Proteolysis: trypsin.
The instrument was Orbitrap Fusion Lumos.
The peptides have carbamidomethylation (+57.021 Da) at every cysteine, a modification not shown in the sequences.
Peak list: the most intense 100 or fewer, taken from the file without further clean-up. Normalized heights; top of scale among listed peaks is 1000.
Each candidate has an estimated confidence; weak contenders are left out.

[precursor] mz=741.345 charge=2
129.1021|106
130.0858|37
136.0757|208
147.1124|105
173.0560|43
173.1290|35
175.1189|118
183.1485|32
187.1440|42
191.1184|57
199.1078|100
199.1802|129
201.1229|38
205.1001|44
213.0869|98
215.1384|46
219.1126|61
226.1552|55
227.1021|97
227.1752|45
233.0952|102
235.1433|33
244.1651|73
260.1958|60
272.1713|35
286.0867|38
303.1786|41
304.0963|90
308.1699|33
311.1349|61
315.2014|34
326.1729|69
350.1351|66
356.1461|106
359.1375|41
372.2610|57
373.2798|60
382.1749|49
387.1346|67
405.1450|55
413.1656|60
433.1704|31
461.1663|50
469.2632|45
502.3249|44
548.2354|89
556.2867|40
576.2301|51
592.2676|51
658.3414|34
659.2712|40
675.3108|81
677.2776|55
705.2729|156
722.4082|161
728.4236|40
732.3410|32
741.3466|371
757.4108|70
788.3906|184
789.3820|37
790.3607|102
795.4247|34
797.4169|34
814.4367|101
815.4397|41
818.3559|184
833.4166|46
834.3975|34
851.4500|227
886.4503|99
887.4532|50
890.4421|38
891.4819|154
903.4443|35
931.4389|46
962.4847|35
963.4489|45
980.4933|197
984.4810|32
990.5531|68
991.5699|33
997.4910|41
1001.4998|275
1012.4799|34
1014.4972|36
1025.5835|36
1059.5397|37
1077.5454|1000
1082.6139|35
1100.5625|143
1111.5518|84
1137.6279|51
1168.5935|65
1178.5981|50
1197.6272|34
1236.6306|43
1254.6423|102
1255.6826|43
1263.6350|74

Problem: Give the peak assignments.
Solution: 147.1124 = y1 +K; 260.1958 = y2 +L; 373.2798 = y3 +L; 502.3249 = y4 +E; 722.4082 = y6 +GY; 851.4500 = y7 +E; 980.4933 = y8 +E; 1077.5454 = y9 +P; 1178.5981 = y10 +T; 173.0560 = b2 +GD; 304.0963 = b3 +M; 405.1450 = b4 +T; 129.1021 = y1-H2O; 130.0858 = y1-NH3; 962.4847 = y8-H2O; 1059.5397 = y9-H2O; 286.0867 = b3-H2O; 387.1346 = b4-H2O; 732.3410 = prec-H2O 2+; 741.3466 = prec 2+; 350.1351 = int. EGY; 356.1461 = int. PEE; 413.1656 = int. PEEG; 576.2301 = int. PEEGY; 705.2729 = int. PEEGYE; 136.0757 = immonium Y

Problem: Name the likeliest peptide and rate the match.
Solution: GDMTPEEGYELLK, high, 99%